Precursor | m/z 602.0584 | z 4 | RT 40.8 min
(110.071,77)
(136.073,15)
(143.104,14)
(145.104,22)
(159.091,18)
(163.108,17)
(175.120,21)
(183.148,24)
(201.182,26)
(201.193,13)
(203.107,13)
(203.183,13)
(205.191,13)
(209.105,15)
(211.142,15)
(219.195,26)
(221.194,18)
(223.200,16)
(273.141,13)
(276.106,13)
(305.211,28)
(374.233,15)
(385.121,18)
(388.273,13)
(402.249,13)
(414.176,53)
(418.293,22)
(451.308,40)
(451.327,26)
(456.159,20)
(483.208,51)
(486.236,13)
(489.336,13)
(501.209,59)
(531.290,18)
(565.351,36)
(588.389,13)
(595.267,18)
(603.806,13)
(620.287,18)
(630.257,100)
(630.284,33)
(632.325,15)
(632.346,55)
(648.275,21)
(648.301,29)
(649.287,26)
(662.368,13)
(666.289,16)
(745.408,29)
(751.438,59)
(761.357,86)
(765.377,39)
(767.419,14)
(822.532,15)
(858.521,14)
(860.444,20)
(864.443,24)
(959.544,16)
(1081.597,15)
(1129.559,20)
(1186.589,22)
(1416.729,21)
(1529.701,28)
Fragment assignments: {"565.351": "y(2)", "751.438": "y(3)", "959.544": "y(5)", "603.806": "y(7)(2+)", "1416.729": "y(9)", "414.176": "b(3)", "501.209": "b(4)", "648.275": "b(5)", "761.357": "b(6)", "860.444": "b(7)", "630.257": "b(5)-H2O", "486.236": "b(8)-H2O(2+)", "183.148": "PI-CO internal", "209.105": "HA internal", "211.142": "PI internal", "595.267": "PISC(cam)H internal", "110.071": "Imm-H", "136.073": "Imm-Y", "159.091": "Imm-W", "305.211": "intact tag"}
Call: (ac)-AYHSFLVEPISC(cam)HAWNK(itraq8) - 0.99
Elemental formula: C104[13C]7H161N28[15N]O29S
Calculated mass: 2404.1941 Da
Precursor error: +4.3 ppm
Backbone bonds with an ion: 10 of 16
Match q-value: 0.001
Source protein: Actin-related protein 2/3 complex subunit (ARPC1B, A0ABI7WC40)
Location: 2-18
Organism: Felis catus
Residues the ladder does not order: A1-H3, P9-I10, S11-C12, H13-A14, N16-K17

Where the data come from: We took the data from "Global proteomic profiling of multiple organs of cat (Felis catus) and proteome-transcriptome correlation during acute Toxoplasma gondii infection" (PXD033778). The sample material stems from Felis catus. Conditions of this sample: time: 7 days post-infection. Digested with trypsin. Run on TripleTOF 5600.